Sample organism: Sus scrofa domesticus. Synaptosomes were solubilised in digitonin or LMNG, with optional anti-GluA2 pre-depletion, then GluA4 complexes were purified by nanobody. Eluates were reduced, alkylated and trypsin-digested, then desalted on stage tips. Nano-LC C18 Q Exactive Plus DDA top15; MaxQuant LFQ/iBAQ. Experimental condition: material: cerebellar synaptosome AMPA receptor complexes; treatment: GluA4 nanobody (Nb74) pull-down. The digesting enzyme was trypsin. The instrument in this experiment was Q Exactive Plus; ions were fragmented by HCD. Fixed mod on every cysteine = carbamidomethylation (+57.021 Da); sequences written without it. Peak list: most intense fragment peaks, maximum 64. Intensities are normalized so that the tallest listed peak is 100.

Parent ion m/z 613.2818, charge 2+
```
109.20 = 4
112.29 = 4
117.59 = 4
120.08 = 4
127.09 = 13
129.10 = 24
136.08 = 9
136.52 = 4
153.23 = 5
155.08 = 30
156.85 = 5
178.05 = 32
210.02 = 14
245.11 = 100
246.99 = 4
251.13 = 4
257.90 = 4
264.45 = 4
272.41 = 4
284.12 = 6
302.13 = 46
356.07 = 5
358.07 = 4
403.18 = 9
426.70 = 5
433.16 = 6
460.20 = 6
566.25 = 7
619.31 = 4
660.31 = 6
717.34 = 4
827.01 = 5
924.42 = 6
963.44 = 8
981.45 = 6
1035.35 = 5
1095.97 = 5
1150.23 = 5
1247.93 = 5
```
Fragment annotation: 245.11: y2 +PE; 302.13: y3 +G; 403.18: y4 +T; 566.25: y5 +Y; 660.31: b6; 924.42: b8 +YT; 981.45: b9 +G; 284.12: y3-H2O; 963.44: b9-H2O; 127.09: int(GP-CO); 155.08: int(GP); 433.16: int(DSTE); 136.08: imm Y
Best match: VKDSTEYTGPE
Estimated confidence: moderate, 70%
Neutral mass: 1224.549 Da